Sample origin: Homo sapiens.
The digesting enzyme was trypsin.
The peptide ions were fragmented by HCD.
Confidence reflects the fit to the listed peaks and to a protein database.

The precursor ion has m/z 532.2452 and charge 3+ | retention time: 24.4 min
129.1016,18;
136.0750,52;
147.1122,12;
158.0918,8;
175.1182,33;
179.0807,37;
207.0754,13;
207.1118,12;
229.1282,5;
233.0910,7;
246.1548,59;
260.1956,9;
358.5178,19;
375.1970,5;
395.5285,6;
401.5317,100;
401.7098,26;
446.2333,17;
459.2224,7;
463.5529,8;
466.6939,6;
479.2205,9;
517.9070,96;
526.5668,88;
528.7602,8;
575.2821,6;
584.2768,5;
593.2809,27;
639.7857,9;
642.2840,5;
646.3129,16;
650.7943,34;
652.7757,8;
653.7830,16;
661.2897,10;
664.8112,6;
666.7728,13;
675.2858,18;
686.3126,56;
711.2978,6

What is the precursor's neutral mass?
Subtract 1.00728 from the m/z and multiply the result by 3: 1593.714 Da.

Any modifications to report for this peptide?
Yes. The peptide carries the following: carbamylation on the N-terminus.

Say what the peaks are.
136.0750 is imm Y | 158.0918 is y1-NH3 | 175.1182 is y1 | 179.0807 is a1 | 207.0754 is b1 | 229.1282 is y2-NH3 | 246.1548 is y2 | 375.1970 is y3 | 401.5317 is y10(3+) | 401.7098 is y7(2+) | 446.2333 is y4 | 459.2224 is y8(2+) | 463.5529 is y12(3+) | 466.6939 is b7-NH3(2+) | 526.5668 is prec-NH3(3+) | 528.7602 is y9-NH3(2+) | 593.2809 is y10-NH3(2+) | 646.3129 is y6 | 650.7943 is y11-NH3(2+) | 666.7728 is b11-NH3(2+) | 675.2858 is b11(2+) | 686.3126 is y12-NH3(2+)

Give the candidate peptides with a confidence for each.
* [Carbamyl]-YADERDRAEAEAR	0.99